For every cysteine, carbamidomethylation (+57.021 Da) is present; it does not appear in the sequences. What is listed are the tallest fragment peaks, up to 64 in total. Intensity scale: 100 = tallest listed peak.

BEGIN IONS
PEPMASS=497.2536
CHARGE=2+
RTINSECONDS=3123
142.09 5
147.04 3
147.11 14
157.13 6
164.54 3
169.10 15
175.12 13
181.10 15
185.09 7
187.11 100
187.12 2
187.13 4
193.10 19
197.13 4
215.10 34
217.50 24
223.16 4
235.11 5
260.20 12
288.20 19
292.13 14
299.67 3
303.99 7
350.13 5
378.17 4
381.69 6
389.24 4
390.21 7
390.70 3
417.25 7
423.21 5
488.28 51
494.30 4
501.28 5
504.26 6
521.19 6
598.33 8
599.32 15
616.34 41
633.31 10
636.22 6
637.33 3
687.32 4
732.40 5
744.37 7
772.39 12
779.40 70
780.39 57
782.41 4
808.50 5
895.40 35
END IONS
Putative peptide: DVYQAELR - 99%
Modifications: none; Calculated mass: 992.4927 Da; Mass error: -0.1 ppm; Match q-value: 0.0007; Precursor neutral mass: 992.493 Da; Specificity: one end was not made by the enzyme; Order not shown by the fragments: D1-V2
Annotated peaks: 175.12 y1, 187.11 a2, 215.10 b2, 288.20 y2, 292.13 internal YQ, 299.67 y5-H2O++, 378.17 b3, 381.69 y6-NH3++, 390.21 y6++, 417.25 y3, 488.28 y4, 598.33 y5-H2O, 599.32 y5-NH3, 616.34 y5, 779.40 y6

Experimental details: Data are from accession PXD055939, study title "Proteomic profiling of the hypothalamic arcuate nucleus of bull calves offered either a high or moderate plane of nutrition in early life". Sample origin: Bos taurus. Sample conditions: material: hypothalamic arcuate nucleus. Digestion: trypsin. Acquired on Q Exactive HF with HCD.